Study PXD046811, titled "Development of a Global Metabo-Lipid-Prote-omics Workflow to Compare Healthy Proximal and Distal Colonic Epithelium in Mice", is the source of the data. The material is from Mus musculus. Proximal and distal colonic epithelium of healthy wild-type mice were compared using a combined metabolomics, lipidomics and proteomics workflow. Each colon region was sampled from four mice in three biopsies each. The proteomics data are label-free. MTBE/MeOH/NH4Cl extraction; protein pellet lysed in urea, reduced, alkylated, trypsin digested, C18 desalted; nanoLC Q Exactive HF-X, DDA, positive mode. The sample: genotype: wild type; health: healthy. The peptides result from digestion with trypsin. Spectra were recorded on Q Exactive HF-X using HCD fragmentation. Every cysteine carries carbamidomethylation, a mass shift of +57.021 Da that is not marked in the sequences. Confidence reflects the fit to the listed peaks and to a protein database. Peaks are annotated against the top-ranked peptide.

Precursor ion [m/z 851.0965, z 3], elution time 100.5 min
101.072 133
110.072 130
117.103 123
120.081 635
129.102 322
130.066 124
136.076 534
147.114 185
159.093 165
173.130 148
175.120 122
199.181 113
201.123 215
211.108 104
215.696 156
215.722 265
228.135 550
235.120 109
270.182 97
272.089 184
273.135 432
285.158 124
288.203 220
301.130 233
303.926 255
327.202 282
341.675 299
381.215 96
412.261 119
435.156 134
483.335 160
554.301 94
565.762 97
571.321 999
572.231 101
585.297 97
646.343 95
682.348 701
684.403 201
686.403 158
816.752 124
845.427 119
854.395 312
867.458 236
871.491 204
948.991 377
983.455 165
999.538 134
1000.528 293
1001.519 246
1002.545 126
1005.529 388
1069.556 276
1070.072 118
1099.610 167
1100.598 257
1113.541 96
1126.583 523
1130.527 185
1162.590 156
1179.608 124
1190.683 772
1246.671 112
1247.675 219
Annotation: 101.072 = imm(Q), 110.072 = imm(H), 120.081 = imm(F), 136.076 = imm(Y), 175.120 = y_1, 211.108 = b_2-NH3, 228.135 = b_2, 288.203 = y_2, 327.202 = b_3, 341.675 = y_5^2, 565.762 = y_9^2, 585.297 = y_4, 682.348 = y_5, 845.427 = p-NH3^3, 854.395 = y_7, 983.455 = y_8, 1130.527 = y_9, 1162.590 = y_19^2
Leading candidate: VQVVSIKDYFLEFEGDPHCLR (confidence 90%)
PTMs: only the fixed ones
Formula: C116H175N29O34S
Calculated mass: 2550.2577 Da
Cleavages seen: 9 of 20
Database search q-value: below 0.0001
Source protein: Guanine nucleotide-binding protein subunit alpha-13 (Gna13, P27601)
Position in protein: 300-320
Organism: Mus musculus
Order taken from the database: V1-Q2, V4-E12, G15-D16, H18-C19